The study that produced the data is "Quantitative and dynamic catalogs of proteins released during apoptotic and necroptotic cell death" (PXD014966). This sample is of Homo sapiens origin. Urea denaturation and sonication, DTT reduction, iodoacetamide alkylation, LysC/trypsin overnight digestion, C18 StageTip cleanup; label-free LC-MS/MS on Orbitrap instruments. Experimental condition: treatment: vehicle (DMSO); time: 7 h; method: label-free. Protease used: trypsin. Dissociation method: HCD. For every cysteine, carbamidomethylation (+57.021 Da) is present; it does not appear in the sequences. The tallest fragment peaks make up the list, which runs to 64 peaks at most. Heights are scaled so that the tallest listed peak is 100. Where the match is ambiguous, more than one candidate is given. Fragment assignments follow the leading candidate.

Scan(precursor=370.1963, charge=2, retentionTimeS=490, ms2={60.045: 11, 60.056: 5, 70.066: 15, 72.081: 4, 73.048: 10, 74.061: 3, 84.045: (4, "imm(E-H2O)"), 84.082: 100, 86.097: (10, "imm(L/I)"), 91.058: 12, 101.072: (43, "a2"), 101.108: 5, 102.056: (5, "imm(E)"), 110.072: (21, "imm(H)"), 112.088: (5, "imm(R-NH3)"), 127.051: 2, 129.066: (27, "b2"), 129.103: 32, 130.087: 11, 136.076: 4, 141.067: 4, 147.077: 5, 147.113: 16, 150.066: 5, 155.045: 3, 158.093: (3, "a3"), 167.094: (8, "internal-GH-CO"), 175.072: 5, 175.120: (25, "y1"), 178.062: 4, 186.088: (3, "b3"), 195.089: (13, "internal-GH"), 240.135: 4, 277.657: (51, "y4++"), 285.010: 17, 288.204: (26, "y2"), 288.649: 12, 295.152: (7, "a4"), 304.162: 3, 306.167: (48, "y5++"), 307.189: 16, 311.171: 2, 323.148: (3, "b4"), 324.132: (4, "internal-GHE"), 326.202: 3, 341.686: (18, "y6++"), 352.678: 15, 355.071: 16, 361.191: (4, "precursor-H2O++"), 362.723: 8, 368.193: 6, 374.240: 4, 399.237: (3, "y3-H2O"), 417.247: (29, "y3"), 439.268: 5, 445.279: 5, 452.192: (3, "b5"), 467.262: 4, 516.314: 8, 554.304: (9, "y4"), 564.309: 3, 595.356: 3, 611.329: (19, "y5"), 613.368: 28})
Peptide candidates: {"GAGHEIR": "99%"}
Mods: none; Chemical formula: C30H50N12O10; Matched intensity: 48%; Bonds covered: 6 of 6; Protein: CYFIP-related Rac1 interactor B (CYRIB, Q9NUQ9); Protein's organism: Homo sapiens; Neutral mass: 738.378 Da